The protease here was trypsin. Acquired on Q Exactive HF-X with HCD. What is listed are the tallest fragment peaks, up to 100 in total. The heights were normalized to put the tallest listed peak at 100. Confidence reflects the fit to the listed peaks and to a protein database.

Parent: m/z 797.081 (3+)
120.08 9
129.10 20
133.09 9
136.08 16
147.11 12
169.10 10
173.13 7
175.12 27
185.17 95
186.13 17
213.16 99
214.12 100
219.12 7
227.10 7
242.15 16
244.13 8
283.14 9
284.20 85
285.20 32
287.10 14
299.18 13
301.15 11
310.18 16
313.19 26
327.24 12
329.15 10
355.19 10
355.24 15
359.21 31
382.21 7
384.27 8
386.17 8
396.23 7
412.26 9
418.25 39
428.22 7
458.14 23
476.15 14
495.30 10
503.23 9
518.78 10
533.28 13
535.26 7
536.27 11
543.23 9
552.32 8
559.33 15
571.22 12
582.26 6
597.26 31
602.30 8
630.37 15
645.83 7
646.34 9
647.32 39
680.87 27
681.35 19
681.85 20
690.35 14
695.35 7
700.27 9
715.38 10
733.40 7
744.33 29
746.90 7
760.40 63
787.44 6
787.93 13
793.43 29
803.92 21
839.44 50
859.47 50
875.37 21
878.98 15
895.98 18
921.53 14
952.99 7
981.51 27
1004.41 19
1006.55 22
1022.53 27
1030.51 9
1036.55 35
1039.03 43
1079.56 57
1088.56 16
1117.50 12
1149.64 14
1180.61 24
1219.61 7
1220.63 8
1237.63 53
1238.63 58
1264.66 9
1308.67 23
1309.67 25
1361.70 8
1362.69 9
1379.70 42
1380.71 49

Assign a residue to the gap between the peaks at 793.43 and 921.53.
The gap equals 128.10 and corresponds to lysine (K), which has a residue mass of 128.09.

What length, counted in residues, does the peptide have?
The peptide has 23 residues.

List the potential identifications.
1) GGVVDGNIANLDDIN[+0.9840]KYASLPSR [99%]

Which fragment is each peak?
214.12 = b3; 1079.56 = y20-H2O^2+; 839.44 = y15^2+; 1380.71 = y12 isotope; 1039.03 = y19^2+; 1379.70 = y12; 1036.55 = y9; 359.21 = y3; 793.43 = y7; 981.51 = y18^2+; 175.12 = y1; 313.19 = b4; 803.92 = y14^2+; 681.85 = y12-H2O^2+ isotope; 681.35 = y12-H2O^2+; 895.98 = y16^2+; 186.13 = a3; 136.08 = imm. Y; 1088.56 = y20^2+; 630.37 = y6; 559.33 = y5; 287.10 = int. DGN; 921.53 = y8; 690.35 = y12^2+; 1149.64 = y10; 299.18 = int. NIA; 518.78 = y9^2+; 1264.66 = y11; 412.26 = int. IANL; 1030.51 = y19-NH3^2+; 386.17 = int. VDGN; 746.90 = y13^2+; 428.22 = b5; 952.99 = y17^2+; 582.26 = b7-NH3

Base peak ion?
The peak at m/z 214.12 belongs to b3, i.e. the first 3 residues (GGV), charge 1+.

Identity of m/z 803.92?
m/z: 803.92 | Ion: y14^2+ | Description: the last 14 residues (NLDDINKYASLPSR), charge 2+

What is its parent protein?
Large ribosomal subunit protein uL10 (rplJ, A0AB35G161, Leuconostoc gelidum), residues 111 to 133; it is shared, with other genes numbering 1.

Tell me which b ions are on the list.
b3, b4 and b5.